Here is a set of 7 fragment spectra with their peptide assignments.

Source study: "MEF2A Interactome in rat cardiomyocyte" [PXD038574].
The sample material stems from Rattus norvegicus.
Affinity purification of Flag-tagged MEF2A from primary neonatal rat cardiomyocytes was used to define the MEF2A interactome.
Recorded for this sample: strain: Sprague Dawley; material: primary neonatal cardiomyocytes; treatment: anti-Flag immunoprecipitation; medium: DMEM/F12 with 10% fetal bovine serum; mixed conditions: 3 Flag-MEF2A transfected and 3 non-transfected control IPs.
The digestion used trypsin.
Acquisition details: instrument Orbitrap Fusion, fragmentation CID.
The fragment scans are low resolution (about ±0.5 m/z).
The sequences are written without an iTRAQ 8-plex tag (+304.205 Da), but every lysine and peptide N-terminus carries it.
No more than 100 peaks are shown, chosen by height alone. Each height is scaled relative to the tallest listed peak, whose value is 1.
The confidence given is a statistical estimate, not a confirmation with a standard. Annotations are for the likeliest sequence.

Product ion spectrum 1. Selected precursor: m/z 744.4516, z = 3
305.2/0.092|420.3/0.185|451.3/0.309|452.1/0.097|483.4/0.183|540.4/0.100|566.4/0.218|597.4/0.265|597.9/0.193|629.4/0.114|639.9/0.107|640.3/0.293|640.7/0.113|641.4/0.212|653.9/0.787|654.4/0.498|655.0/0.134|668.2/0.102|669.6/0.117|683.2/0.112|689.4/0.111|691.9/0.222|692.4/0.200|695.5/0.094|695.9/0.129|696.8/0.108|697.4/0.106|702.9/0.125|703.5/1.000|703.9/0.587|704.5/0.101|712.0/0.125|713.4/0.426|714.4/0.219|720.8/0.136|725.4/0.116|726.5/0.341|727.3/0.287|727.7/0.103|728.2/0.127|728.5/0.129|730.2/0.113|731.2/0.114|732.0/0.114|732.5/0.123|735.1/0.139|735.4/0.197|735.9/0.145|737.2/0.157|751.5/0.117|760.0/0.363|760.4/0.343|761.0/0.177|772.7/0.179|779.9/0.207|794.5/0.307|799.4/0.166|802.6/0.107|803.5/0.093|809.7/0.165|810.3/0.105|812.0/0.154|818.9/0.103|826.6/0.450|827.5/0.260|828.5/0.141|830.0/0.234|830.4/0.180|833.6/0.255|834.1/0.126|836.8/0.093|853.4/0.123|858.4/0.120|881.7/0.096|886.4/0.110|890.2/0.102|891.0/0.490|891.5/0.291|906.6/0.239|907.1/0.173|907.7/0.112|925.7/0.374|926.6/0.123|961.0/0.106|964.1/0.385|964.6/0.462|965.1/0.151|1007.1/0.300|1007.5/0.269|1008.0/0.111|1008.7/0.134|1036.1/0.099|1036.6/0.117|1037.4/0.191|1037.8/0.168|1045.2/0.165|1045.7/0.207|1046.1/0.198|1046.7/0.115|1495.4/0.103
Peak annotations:
* 451.3 = y1 +K
* 566.4 = y2 +D
* 713.4 = y3 +F
* 826.6 = y4 +L
* 925.7 = y5 +V
* 906.6 = y10++
* 420.3 = b1 +D
* 483.4 = b3++ +KL
* 540.4 = b4++ +N
* 597.4 = b5++ +N
* 653.9 = b6++ +L
* 703.5 = b7++ +V
* 760.0 = b8++ +L
* 833.6 = b9++ +F
* 891.0 = b10++ +D
* 452.1 = y1 13C
* 714.4 = y3 13C
* 827.5 = y4 13C
* 926.6 = y5 13C
Potential peptides:
- DKLNNLVLFDK, probability 99%
Modifications: only the fixed ones

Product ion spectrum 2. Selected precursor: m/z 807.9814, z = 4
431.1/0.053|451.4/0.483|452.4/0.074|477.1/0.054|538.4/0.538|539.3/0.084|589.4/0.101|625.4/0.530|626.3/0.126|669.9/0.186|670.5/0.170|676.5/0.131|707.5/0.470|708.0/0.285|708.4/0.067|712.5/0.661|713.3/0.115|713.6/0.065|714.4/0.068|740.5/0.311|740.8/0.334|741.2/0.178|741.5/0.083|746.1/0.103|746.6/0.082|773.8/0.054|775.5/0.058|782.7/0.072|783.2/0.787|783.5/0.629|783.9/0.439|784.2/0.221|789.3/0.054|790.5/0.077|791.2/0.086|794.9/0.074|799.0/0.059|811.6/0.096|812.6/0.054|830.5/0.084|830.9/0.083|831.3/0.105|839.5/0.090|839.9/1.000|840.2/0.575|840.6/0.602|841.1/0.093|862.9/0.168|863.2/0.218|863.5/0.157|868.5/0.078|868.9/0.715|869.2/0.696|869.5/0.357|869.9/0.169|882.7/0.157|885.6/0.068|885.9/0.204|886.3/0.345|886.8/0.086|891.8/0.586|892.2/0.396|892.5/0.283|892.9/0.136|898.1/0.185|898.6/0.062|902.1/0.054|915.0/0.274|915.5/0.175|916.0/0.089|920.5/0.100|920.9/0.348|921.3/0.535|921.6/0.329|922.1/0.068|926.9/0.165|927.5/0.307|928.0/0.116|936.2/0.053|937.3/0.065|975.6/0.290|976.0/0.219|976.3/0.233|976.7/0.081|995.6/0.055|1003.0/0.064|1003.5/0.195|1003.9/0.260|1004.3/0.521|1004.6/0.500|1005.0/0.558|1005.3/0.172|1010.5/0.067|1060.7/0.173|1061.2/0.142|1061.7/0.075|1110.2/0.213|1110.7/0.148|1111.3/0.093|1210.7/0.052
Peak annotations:
* 451.4 = y1 +K
* 538.4 = y2 +S
* 625.4 = y3 +S
* 712.5 = y4 +S
* 811.6 = y5 +V
* 882.7 = y6 +A
* 1010.5 = y7 +Q
* 869.5 = y14++
* 746.6 = b6++
* 1004.3 = b11++
* 1060.7 = b12++ +I
* 1110.2 = b13++ +V
* 740.8 = b13+++
* 783.5 = b14+++ +Q
* 452.4 = y1 13C
* 539.3 = y2 13C
* 626.3 = y3 13C
* 713.3 = y4 13C
* 812.6 = y5 13C
Potential peptides:
- KKPAGPSVSELIVQAVSSSK, probability 99%
Modifications: only the fixed ones | Protein: Histone H1.1 (H1-1, D4A3K5) | Taxon: Rattus norvegicus

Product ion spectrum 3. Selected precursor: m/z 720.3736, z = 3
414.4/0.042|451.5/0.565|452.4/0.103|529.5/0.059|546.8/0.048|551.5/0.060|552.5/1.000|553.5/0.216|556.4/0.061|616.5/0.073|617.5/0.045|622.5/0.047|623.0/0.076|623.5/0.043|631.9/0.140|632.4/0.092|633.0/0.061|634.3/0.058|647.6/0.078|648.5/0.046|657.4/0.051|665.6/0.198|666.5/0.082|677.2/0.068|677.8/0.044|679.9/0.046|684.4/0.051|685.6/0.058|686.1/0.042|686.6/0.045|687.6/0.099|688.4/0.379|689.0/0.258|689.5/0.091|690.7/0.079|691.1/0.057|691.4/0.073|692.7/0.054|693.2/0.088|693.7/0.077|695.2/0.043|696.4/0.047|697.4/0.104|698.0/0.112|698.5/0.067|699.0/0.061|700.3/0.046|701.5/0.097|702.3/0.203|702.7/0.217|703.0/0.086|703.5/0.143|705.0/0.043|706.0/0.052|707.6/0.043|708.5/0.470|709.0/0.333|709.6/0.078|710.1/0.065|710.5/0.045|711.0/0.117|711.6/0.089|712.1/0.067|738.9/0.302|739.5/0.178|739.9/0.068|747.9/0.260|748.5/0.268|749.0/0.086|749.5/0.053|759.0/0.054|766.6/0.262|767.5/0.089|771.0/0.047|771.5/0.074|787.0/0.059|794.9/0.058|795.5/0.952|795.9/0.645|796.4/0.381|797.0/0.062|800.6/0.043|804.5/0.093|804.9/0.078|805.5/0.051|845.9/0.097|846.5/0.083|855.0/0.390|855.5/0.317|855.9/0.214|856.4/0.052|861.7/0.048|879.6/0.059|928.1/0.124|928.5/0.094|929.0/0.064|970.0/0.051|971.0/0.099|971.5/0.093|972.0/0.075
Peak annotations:
* 451.5 = y1 +K
* 552.5 = y2 +T
* 665.6 = y3 +L
* 766.6 = y4 +T
* 879.6 = y5 +L
* 771.5 = b4
* 697.4 = b10++
* 747.9 = b11++ +T
* 804.5 = b12++ +L
* 855.0 = b13++ +T
* 688.4 = b10-H2O++
* 738.9 = b11-H2O++
* 795.5 = b12-H2O++
* 452.4 = y1 13C
* 553.5 = y2 13C
* 666.5 = y3 13C
* 767.5 = y4 13C
Potential peptides:
- DSTYSM(+15.99)SSTLTLTK, probability 90%
Modifications: oxidation on M6

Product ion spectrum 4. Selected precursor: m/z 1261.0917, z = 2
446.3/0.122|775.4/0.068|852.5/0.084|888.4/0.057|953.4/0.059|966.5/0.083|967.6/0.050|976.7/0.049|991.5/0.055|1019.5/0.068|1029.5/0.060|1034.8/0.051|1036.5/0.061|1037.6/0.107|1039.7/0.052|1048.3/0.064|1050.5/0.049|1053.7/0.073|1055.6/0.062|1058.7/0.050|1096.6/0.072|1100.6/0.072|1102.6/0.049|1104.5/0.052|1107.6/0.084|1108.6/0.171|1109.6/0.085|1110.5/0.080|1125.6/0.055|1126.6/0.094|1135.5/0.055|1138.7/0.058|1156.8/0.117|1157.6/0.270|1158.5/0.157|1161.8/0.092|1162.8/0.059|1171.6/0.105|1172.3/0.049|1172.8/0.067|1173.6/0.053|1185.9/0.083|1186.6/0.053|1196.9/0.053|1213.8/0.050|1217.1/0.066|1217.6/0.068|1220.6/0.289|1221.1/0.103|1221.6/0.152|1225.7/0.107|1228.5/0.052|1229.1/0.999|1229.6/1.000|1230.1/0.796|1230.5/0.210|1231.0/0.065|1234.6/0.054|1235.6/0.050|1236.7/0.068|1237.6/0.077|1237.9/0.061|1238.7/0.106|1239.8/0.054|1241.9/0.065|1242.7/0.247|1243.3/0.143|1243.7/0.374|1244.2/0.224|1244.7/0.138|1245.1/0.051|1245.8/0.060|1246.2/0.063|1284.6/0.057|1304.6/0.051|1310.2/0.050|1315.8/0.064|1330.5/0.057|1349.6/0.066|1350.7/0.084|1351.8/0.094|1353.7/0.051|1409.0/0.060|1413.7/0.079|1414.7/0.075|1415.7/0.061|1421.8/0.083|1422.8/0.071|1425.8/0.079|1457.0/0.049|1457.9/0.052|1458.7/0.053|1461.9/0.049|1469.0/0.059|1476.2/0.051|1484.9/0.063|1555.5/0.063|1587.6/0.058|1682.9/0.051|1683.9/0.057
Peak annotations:
* 446.3 = y4
* 852.5 = y7 +YQD
* 966.5 = y8 +N
* 1037.6 = y9 +A
* 1108.6 = y10 +A
* 1237.6 = y11 +E
* 1350.7 = y12 +L
* 1421.8 = y13 +A
* 1682.9 = y15 +NF
* 953.4 = b5
* 1100.6 = b6 +F
* 1171.6 = b7 +A
* 1284.6 = b8 +L
* 1413.7 = b9 +E
* 1484.9 = b10 +A
* 1019.5 = y9-H2O
* 1220.6 = y11-NH3
* 967.6 = y8 13C
* 1109.6 = y10 13C
* 1414.7 = b9 13C
* 1422.8 = y13 13C
* 1683.9 = y15 13C
Potential peptides:
- EM(+15.99)EENFALEAANYQDTIGR, probability 90%
Modifications: oxidation on M2 | Protein: Vimentin (Vim, P31000) | Taxon: Rattus norvegicus

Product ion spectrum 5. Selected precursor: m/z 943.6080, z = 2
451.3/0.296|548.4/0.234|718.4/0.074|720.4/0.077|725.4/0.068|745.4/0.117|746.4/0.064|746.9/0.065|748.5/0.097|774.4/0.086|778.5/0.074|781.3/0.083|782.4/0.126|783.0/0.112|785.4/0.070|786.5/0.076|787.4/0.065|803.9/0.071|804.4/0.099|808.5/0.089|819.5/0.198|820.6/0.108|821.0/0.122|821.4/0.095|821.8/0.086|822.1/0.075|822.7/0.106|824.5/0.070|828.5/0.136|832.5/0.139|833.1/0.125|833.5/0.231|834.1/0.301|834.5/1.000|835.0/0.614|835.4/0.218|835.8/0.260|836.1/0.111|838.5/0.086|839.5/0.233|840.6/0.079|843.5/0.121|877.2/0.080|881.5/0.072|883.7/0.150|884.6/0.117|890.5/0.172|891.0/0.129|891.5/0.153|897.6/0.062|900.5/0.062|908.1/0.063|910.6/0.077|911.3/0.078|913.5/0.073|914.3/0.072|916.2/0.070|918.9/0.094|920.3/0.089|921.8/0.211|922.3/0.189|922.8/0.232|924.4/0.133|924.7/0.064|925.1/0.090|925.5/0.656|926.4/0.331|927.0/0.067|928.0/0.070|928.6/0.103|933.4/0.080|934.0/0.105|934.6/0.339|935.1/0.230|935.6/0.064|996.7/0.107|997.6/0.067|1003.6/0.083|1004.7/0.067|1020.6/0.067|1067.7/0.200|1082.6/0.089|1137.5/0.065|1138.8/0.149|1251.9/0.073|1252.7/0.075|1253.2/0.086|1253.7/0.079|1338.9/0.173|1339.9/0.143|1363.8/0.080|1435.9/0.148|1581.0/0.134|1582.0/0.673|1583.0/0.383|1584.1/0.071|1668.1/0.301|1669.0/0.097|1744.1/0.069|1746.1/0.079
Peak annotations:
* 451.3 = y1 +K
* 883.7 = y2 +K
* 996.7 = y3 +L
* 1067.7 = y4 +A
* 1138.8 = y5 +A
* 1251.9 = y6 +L
* 1338.9 = y7 +S
* 548.4 = b3 +SGV
* 748.5 = b5 +SL
* 819.5 = b6 +A
* 890.5 = b7 +A
* 1003.6 = b8 +L
* 1435.9 = b9 +K
* 718.4 = b9++
* 720.4 = a5
* 934.6 = precursor-H2O++
* 820.6 = b6 13C
* 997.6 = y3 13C
* 1004.7 = b8 13C
* 1339.9 = y7 13C
Potential peptides:
- SGVSLAALKK, probability 90%
Modifications: only the fixed ones

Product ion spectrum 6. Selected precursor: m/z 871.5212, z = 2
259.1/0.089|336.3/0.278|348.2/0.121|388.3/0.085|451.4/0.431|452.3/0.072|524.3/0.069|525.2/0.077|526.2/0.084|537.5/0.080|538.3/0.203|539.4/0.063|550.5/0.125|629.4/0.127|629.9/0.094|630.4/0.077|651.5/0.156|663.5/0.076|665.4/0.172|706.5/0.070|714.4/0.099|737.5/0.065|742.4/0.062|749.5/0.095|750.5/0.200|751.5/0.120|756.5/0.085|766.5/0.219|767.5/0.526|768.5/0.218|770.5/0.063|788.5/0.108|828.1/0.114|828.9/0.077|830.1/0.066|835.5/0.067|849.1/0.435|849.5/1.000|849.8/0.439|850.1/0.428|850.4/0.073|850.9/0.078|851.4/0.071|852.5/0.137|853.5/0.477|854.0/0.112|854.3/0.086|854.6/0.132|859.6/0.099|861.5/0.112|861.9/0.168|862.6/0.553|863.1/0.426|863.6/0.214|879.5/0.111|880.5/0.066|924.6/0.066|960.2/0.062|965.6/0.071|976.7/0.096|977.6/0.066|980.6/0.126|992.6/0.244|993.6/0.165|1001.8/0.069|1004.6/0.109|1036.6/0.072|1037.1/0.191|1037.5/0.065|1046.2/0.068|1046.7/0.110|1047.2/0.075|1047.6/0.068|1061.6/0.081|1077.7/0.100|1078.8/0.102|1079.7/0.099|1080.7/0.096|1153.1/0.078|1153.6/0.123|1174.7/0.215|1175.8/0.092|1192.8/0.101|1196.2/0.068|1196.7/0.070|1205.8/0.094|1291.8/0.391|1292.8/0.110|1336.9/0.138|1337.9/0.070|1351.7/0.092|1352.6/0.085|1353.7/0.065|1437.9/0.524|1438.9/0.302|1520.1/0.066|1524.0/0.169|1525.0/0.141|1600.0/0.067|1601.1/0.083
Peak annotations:
* 451.4 = y1 +K
* 550.5 = y2 +V
* 663.5 = y3 +L
* 750.5 = y4 +S
* 863.6 = y5 +L
* 976.7 = y6 +L
* 1077.7 = y7 +T
* 1205.8 = y8 +Q
* 1336.9 = y9 +M
* 537.5 = b2 +TM
* 665.4 = b3 +Q
* 766.5 = b4 +T
* 879.5 = b5 +L
* 992.6 = b6 +L
* 1192.8 = b8 +SL
* 1291.8 = b9 +V
* 749.5 = b4-NH3
* 861.5 = b5-H2O
* 1061.6 = b7-H2O
* 1174.7 = b8-H2O
* 862.6 = precursor-H2O++
* 452.3 = y1 13C
* 751.5 = y4 13C
* 880.5 = b5 13C
* 977.6 = y6 13C
* 993.6 = b6 13C
* 1175.8 = b8-H2O 13C
* 1292.8 = b9 13C
* 1337.9 = y9 13C
Potential peptides:
- TMQTLLSLVK, probability 99%
Modifications: only the fixed ones

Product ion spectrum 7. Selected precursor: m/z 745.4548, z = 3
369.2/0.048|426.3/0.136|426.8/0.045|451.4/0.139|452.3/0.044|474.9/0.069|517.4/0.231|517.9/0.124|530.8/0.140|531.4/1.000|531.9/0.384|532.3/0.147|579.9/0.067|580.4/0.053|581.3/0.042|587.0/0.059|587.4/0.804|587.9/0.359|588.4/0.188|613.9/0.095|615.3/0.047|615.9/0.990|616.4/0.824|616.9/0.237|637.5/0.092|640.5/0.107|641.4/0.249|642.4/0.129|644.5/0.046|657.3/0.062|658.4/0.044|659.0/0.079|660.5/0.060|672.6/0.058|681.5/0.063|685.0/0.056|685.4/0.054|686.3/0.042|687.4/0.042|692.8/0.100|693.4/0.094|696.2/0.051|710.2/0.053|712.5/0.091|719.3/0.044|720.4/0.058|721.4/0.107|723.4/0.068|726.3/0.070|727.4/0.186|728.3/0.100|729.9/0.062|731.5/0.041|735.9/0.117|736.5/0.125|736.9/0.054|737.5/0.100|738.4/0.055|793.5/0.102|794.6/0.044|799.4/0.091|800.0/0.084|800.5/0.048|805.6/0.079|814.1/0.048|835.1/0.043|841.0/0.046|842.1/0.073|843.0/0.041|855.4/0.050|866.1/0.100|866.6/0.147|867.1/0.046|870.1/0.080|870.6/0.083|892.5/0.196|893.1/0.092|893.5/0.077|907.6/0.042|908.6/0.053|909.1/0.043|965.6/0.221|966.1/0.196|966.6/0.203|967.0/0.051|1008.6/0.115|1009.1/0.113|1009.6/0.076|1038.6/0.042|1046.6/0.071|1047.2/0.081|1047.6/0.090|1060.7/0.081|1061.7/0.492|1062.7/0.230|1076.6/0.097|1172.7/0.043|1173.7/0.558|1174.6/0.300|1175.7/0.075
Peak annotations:
* 451.4 = y1 +K
* 637.5 = y3 +AD
* 736.5 = y4 +V
* 793.5 = y5 +G
* 1076.6 = y8 +PSV
* 1173.7 = y9 +P
* 587.4 = y9++
* 692.8 = y11++ +PL
* 426.3 = b2++ +KN
* 1061.7 = b4 +PL
* 531.4 = b4++
* 721.4 = b8++
* 799.4 = b10++ +GV
* 835.1 = b11++ +A
* 712.5 = b8-H2O++
* 892.5 = y6 or b12++
* 452.3 = y1 13C
* 794.6 = y5 13C
* 1062.7 = b4 13C
* 1174.6 = y9 13C
Potential peptides:
- KNPLPPSVGVADK, probability 99%
Modifications: only the fixed ones | Protein: SERPINE1 mRNA-binding protein 1 (Serbp1, Q6AXS5) | Taxon: Rattus norvegicus